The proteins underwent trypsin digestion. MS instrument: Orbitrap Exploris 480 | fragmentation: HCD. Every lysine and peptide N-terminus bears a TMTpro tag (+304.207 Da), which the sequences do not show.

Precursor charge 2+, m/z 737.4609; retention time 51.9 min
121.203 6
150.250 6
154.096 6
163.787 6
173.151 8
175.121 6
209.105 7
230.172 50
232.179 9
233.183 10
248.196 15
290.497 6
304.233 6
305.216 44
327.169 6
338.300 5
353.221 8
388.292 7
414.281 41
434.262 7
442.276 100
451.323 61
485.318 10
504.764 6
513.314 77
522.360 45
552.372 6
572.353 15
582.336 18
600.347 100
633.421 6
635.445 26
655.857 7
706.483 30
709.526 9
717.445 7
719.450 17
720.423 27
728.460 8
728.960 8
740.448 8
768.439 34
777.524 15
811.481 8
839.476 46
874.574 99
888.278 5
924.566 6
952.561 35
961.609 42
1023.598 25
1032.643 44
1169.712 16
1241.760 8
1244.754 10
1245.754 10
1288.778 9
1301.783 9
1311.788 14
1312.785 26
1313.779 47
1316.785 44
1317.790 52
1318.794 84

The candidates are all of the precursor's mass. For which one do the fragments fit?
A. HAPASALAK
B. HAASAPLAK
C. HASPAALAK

C; HASPAALAK. The b and y ions that match come to 12 for A, 10 for B and 15 for C.

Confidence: firm
Peak identities: tag ion at 305.22; int. ASPA at 327.17; int. PAAL at 353.22; a_1 at 414.28; b_1 at 442.28; y_1 at 451.32; a_2 at 485.32; b_2 at 513.31; y_2 at 522.36; a_3 at 572.35; b_3-H2O at 582.34; b_3 at 600.35; y_3 at 635.45; y_4 at 706.48; precursor-H2O(2+) at 728.46; precursor-H2O(2+) isotope at 728.96; a_5 at 740.45; b_5 at 768.44; y_5 at 777.52; a_6 at 811.48; b_6 at 839.48; y_6 at 874.57; a_7 at 924.57; b_7 at 952.56; y_7 at 961.61; b_8 at 1023.60; y_8 at 1032.64